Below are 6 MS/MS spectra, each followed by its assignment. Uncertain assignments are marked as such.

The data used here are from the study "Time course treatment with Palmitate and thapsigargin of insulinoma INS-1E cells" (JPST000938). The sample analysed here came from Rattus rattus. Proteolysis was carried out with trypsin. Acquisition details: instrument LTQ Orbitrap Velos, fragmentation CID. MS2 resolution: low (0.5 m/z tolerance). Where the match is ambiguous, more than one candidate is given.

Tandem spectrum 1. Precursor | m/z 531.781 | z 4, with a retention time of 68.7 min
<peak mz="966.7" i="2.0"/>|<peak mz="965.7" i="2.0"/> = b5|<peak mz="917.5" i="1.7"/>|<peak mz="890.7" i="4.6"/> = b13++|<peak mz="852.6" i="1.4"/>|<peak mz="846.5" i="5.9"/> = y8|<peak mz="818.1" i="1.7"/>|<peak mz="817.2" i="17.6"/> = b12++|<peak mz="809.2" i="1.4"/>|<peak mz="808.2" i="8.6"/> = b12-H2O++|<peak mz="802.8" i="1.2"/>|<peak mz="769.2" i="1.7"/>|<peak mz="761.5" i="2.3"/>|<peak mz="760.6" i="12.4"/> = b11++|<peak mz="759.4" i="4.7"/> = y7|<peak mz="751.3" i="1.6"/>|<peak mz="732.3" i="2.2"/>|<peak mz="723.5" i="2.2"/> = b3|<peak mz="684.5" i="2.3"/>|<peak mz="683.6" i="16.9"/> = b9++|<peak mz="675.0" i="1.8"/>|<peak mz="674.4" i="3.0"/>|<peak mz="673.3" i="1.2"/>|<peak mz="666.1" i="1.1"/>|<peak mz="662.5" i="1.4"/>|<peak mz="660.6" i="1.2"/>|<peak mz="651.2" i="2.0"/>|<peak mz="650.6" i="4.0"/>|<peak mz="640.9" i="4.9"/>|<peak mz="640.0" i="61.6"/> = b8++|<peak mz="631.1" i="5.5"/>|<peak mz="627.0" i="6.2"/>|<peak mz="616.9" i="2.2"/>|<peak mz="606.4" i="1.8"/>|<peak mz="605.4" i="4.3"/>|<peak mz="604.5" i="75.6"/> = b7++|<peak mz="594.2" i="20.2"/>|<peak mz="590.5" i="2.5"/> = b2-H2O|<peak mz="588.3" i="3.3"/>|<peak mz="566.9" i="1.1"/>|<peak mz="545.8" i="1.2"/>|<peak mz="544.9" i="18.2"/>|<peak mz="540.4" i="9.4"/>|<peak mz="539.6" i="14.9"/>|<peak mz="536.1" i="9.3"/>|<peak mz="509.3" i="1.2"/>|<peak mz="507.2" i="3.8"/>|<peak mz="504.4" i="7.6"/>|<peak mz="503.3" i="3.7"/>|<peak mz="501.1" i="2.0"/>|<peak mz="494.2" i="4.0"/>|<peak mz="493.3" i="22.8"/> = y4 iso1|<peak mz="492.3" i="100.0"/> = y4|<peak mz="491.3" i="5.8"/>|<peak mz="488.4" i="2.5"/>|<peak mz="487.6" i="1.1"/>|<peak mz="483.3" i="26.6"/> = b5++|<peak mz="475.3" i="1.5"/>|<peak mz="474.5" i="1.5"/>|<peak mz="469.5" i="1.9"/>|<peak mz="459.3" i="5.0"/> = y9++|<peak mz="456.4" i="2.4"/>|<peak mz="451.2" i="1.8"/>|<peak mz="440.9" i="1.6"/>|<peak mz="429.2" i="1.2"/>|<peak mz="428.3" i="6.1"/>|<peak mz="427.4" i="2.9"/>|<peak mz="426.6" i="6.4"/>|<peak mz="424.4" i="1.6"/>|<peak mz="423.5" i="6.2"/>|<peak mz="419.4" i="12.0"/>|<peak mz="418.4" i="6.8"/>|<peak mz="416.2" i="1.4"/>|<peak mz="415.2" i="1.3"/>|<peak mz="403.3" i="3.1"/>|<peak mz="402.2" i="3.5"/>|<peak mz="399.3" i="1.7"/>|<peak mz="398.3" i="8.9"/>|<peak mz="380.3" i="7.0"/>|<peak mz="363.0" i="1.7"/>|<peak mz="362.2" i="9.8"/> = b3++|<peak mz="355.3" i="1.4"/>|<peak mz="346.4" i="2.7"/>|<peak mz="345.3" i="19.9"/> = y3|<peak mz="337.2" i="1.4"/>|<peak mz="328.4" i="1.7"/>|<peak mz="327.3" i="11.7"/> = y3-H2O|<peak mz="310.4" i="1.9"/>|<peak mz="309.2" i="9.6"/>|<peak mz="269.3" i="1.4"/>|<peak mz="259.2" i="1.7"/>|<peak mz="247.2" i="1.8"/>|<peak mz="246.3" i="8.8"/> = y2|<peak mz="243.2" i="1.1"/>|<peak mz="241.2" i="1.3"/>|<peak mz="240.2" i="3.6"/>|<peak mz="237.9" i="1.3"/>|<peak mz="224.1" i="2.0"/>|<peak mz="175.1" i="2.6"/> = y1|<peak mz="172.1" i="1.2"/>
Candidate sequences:
- (itraq8)-RFDEILEASD(-h2o)GIM(ox)VAR (0.80)
- (itraq8)-RFDEILEAS(-h2o)DGIM(ox)VAR (0.10)
Too few site-determining ions to place the modification firmly.

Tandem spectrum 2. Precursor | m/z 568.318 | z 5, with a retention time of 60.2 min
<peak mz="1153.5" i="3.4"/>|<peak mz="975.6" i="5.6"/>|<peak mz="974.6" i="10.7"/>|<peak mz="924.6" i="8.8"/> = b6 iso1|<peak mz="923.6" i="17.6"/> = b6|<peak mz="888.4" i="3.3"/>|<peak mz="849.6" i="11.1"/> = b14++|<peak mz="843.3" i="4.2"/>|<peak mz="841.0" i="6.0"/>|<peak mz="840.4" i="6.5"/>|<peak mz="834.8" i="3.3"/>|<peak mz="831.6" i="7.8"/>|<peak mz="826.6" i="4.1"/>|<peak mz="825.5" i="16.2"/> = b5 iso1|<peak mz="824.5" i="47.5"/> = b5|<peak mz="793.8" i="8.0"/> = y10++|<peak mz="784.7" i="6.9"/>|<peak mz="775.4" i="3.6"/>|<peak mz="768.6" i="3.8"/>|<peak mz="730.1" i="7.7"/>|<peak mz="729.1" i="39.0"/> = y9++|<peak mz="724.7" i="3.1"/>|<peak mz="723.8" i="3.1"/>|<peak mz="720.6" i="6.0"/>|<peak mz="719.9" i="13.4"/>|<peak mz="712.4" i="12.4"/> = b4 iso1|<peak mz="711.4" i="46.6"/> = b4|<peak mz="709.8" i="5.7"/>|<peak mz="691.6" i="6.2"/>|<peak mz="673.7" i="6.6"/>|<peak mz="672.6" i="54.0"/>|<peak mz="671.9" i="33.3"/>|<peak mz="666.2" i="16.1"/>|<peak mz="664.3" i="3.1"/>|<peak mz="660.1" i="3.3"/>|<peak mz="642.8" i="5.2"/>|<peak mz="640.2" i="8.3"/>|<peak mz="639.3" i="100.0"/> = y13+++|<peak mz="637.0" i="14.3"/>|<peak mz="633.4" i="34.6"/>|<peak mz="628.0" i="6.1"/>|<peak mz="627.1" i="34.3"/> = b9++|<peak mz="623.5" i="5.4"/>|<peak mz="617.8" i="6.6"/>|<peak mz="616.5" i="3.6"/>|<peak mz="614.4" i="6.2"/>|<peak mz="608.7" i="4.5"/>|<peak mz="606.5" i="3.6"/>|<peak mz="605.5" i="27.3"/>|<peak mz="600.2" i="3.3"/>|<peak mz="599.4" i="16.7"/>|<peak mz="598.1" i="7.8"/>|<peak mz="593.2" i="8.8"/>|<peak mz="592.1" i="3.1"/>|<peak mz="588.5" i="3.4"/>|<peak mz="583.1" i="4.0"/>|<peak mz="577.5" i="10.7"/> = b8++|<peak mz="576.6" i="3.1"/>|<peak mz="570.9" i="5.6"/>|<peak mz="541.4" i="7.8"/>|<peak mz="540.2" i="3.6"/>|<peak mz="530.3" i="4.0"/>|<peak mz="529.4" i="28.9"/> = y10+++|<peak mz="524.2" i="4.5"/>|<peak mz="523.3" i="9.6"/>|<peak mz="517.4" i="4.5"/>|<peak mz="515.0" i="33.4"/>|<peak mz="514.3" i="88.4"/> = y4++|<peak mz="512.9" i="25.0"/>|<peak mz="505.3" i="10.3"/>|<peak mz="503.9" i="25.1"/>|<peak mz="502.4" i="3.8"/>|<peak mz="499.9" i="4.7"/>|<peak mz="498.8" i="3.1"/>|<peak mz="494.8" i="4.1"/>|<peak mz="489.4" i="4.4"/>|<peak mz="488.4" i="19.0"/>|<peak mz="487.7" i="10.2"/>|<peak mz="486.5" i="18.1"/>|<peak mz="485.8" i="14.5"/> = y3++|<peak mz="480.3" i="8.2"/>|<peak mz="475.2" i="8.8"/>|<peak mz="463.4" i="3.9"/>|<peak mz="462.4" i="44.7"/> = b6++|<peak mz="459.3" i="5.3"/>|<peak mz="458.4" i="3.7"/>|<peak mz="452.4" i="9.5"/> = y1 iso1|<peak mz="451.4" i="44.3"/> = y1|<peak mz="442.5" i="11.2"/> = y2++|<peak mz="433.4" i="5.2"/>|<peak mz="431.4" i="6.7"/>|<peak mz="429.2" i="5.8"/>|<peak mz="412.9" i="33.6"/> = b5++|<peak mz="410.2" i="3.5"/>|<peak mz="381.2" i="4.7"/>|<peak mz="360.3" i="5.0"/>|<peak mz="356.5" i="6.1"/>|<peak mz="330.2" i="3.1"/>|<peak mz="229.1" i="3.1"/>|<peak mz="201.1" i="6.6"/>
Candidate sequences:
- (itraq8)-GADYLVTEVEN(deam)GGSLGSK(itraq8)K(itraq8) (0.70)

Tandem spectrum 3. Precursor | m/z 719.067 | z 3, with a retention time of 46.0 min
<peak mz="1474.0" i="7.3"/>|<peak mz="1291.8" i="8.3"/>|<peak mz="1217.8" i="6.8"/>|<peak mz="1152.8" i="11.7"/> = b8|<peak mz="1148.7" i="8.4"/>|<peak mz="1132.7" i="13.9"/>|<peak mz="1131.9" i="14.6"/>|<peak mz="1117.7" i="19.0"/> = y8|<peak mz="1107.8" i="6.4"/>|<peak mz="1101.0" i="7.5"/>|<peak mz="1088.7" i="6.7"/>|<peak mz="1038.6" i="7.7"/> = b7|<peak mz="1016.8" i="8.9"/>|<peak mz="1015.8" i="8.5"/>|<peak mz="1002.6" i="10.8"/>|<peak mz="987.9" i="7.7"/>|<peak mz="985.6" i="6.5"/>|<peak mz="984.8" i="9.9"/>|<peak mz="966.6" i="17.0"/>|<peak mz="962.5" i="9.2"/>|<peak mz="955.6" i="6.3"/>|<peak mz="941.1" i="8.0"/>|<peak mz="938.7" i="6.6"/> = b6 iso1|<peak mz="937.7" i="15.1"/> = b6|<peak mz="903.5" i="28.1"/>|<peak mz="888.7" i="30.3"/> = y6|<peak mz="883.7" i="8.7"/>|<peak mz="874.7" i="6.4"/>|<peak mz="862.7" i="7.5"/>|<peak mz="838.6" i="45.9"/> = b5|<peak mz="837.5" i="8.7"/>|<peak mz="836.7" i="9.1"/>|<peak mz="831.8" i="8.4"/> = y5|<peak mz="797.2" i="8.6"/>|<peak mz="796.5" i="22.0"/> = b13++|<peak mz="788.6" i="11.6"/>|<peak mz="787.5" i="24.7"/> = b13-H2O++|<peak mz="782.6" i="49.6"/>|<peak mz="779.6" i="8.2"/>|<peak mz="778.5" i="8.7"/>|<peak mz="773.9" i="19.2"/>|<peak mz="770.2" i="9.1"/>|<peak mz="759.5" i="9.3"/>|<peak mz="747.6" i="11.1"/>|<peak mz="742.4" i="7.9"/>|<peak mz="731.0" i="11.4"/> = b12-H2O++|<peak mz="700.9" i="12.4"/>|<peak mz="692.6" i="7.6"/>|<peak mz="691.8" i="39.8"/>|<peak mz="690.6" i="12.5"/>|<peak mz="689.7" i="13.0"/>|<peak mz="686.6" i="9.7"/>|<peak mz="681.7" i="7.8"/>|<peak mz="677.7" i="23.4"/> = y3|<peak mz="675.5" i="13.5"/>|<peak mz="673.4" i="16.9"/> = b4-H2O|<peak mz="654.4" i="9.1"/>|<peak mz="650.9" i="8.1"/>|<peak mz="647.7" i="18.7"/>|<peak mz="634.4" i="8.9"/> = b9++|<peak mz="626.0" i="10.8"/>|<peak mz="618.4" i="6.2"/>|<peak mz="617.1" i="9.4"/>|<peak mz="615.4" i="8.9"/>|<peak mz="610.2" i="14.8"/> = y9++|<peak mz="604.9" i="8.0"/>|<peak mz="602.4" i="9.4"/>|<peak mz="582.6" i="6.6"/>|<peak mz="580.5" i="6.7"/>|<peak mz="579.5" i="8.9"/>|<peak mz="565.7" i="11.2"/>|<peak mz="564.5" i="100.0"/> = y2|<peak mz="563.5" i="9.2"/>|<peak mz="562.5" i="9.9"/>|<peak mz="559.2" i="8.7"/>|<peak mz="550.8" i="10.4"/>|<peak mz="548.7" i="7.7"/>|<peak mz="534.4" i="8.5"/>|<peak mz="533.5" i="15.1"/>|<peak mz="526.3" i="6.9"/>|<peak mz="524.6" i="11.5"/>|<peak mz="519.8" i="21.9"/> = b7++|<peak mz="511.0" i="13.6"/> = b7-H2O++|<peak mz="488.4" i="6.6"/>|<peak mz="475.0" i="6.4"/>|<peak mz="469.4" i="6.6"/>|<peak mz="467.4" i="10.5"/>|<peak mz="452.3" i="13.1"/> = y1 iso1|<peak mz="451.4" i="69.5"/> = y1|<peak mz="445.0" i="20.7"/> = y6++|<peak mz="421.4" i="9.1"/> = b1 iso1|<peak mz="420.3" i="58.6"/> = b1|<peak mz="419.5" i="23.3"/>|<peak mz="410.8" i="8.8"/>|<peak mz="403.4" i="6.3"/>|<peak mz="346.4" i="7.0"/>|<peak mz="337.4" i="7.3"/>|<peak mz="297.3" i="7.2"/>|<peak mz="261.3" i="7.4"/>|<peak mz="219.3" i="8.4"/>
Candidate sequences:
- (itraq8)-DASLM(ox)VTNDGAT(-h2o)ILK(itraq8) (0.60)
- (itraq8)-DASLM(ox)VTND(-h2o)GATILK(itraq8) (0.10)
Too few site-determining ions to place the modification firmly.

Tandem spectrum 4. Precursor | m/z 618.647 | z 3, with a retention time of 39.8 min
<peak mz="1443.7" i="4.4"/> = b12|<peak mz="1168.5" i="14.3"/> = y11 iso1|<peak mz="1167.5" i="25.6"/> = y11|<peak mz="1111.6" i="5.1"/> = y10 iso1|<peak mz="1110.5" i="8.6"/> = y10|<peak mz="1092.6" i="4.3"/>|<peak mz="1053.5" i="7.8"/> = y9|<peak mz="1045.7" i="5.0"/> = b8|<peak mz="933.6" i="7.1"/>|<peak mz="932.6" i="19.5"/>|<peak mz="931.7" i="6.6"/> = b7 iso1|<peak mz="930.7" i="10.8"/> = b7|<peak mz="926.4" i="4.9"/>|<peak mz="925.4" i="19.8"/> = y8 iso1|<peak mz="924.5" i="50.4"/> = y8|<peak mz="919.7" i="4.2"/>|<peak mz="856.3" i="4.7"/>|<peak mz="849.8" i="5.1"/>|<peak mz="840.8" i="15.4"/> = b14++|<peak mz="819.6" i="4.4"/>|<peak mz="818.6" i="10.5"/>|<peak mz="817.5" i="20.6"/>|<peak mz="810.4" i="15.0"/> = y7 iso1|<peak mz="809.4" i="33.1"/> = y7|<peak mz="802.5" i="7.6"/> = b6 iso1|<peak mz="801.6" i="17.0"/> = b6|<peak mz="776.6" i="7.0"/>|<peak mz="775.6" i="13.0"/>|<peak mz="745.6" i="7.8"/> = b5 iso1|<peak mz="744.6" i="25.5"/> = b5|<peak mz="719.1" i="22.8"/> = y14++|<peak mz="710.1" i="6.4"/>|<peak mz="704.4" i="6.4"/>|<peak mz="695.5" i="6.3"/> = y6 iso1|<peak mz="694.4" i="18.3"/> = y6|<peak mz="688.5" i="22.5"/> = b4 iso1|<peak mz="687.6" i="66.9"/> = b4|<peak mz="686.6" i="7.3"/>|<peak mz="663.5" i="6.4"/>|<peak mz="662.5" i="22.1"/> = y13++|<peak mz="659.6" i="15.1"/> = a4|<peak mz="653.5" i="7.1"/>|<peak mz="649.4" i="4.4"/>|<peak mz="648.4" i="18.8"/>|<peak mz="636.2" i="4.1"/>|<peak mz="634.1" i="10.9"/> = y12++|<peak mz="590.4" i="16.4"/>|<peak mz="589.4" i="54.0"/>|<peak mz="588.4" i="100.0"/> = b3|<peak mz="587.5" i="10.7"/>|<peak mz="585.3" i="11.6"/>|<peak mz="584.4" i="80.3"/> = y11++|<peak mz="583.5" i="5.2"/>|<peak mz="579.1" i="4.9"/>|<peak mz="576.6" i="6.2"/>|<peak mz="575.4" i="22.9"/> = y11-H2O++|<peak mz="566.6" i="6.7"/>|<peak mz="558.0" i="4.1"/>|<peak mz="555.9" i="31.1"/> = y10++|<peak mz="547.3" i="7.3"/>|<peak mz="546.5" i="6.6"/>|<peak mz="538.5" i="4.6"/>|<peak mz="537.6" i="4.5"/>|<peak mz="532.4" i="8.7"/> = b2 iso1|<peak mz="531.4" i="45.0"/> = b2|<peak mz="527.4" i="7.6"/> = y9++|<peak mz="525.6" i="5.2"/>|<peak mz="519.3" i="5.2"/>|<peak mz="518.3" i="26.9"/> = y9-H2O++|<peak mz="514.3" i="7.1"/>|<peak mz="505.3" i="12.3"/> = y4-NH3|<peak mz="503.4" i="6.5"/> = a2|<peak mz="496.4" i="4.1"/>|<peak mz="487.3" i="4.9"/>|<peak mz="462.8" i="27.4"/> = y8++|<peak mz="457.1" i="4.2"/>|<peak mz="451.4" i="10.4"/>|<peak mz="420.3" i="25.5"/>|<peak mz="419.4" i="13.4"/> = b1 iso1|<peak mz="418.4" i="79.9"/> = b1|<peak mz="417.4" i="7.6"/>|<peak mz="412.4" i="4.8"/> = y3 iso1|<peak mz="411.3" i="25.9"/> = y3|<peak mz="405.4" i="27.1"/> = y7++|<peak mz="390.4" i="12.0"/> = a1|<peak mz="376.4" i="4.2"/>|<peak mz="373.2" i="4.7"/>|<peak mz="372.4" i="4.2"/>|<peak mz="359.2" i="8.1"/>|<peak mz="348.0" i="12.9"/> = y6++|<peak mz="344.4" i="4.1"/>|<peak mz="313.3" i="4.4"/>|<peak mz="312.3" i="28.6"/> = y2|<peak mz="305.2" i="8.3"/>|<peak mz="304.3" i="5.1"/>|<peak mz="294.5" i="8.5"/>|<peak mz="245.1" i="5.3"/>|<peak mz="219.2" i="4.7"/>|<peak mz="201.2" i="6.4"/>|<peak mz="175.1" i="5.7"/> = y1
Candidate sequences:
- (itraq8)-ILGVGGEDDDGE(-h2o)VHR (0.55)
- (itraq8)-ILGVGGEDDD(-h2o)GEVHR (0.25)
Too few site-determining ions to place the modification firmly.
Source protein: Tumor protein p53-inducible protein 11 (Tp53i11, B3DMA0)

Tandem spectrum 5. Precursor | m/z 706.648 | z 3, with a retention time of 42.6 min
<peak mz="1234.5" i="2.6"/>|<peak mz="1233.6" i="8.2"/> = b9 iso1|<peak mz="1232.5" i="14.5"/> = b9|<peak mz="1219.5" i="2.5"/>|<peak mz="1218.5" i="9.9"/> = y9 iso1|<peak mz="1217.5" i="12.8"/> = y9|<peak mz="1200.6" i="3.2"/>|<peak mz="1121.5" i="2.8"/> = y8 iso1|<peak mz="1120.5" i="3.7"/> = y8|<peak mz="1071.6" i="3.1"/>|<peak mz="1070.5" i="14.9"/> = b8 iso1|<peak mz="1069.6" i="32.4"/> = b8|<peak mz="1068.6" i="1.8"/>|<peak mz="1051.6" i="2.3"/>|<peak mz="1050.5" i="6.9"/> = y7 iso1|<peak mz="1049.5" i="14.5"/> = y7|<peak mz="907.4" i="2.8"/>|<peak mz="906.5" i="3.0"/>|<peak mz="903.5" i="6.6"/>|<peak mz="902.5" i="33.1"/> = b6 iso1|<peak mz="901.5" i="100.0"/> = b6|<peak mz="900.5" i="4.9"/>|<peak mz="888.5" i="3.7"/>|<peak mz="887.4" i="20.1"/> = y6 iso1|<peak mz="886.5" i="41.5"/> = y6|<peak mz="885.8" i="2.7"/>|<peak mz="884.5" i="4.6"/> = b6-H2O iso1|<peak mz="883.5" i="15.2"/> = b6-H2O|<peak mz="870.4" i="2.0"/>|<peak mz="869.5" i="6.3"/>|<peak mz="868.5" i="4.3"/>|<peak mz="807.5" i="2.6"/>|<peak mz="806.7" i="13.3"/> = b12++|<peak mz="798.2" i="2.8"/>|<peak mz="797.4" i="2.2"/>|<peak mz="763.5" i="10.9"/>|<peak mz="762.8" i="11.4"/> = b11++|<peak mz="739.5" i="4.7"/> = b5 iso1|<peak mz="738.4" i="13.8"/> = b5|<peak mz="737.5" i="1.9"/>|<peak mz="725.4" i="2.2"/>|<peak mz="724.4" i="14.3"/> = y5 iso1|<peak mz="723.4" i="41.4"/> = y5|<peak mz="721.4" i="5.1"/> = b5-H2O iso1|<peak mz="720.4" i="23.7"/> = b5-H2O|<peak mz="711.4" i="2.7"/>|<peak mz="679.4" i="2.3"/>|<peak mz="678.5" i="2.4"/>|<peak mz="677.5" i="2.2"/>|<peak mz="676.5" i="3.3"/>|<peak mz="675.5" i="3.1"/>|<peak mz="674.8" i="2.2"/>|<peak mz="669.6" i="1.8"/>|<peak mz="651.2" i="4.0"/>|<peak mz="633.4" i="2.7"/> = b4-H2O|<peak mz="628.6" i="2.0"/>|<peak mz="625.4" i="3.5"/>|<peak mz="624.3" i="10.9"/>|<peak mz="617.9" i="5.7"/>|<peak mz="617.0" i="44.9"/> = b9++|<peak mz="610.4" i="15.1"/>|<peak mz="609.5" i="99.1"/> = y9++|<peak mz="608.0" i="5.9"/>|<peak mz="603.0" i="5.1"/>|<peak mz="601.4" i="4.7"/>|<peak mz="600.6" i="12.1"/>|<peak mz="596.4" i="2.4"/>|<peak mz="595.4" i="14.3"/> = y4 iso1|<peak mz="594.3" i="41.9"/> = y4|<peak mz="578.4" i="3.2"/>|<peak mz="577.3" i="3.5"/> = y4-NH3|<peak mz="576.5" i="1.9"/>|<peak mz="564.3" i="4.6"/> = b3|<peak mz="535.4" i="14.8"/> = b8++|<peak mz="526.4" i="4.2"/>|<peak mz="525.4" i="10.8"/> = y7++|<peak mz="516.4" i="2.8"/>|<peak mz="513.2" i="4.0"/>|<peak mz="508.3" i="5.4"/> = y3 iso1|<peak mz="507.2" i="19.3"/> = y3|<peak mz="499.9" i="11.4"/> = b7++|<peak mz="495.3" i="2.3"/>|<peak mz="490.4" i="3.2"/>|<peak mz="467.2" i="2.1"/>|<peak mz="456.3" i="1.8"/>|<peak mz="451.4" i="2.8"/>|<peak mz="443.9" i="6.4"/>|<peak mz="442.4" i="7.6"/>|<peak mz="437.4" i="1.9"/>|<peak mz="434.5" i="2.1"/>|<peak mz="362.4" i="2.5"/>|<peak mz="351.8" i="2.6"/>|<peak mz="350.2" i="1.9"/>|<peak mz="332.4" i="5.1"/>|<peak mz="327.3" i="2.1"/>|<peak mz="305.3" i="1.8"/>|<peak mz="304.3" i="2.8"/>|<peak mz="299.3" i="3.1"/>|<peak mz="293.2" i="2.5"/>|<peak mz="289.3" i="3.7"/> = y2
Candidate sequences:
- (itraq8)-GSDSSYPAYYESW(diox)NR (0.85)
Molecular formula: C86[13C]7H128N23[15N]O33
Monoisotopic mass: 2116.9281 Da
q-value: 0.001
Source protein: [histone H3]-lysine(4) N-methyltransferase (Setd1a, A0A0G2K6T6)

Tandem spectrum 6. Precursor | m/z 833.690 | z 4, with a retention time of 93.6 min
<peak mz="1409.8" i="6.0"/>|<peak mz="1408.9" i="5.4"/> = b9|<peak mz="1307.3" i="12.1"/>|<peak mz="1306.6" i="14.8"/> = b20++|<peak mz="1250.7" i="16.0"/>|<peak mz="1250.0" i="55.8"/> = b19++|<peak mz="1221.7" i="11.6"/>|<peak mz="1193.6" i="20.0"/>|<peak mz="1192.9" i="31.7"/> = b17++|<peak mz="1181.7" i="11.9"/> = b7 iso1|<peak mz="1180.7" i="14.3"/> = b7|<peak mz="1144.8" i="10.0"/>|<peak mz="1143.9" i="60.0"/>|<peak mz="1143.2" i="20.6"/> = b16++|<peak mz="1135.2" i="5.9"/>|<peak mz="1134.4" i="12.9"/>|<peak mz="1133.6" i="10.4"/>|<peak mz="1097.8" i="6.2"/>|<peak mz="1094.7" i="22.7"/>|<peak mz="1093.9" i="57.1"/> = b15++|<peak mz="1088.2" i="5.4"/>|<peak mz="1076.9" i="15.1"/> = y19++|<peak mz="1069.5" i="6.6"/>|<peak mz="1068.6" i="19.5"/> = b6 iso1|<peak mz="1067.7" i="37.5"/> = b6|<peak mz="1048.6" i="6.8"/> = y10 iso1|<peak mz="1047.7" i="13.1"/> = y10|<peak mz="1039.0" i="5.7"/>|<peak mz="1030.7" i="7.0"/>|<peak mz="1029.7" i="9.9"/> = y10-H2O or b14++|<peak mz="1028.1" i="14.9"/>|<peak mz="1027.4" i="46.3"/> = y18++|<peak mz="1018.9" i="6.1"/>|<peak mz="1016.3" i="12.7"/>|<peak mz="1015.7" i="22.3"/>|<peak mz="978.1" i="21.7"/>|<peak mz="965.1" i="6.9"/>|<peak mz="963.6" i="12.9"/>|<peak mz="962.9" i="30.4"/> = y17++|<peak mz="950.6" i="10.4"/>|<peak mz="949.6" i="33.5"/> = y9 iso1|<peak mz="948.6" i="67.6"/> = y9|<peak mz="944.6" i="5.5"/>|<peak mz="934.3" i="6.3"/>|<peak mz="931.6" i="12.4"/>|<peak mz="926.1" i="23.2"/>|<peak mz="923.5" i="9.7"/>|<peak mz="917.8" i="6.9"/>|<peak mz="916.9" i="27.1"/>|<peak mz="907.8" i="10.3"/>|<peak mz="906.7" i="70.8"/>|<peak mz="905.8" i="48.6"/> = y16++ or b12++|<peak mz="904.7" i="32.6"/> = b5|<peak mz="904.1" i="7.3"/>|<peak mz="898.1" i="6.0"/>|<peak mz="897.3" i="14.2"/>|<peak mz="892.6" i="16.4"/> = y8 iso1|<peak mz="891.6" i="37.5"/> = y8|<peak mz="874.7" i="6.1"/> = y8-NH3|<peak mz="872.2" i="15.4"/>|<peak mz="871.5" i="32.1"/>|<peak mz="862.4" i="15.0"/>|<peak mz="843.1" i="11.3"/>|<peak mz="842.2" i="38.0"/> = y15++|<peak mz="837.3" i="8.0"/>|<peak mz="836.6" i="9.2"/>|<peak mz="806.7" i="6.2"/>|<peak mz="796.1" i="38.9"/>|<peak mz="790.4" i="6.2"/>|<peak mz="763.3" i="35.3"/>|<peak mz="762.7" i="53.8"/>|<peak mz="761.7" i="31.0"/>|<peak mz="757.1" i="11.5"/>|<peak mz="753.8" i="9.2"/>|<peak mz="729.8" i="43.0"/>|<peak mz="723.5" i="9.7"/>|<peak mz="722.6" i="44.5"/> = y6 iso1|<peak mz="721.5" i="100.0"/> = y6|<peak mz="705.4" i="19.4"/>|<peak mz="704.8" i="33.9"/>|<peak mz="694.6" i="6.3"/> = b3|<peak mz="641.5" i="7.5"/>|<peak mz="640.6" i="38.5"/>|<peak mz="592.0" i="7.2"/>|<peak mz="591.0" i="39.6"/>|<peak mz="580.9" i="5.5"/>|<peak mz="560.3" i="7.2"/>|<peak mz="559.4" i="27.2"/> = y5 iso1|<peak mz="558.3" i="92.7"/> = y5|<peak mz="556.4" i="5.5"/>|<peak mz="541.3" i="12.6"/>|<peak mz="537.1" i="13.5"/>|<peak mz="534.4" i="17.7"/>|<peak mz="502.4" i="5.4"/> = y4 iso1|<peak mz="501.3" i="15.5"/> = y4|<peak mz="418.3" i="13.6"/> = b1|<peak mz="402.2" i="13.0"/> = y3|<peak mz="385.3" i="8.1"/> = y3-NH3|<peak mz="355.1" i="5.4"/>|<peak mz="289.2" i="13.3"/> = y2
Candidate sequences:
- (itraq8)-LM(ox)EPIYLVEIQC(cam)PEQVVGGIYGVLNR + a sodium ion in place of a proton (+21.982 Da) (site open) (0.85)
- (itraq8)-LMEP(ox)IYLVEIQC(cam)PEQVVGGIYGVLNR and a sodium ion in place of a proton (+21.982 Da), position not fixed by the fragments (0.05)
Too few site-determining ions to place the modification firmly.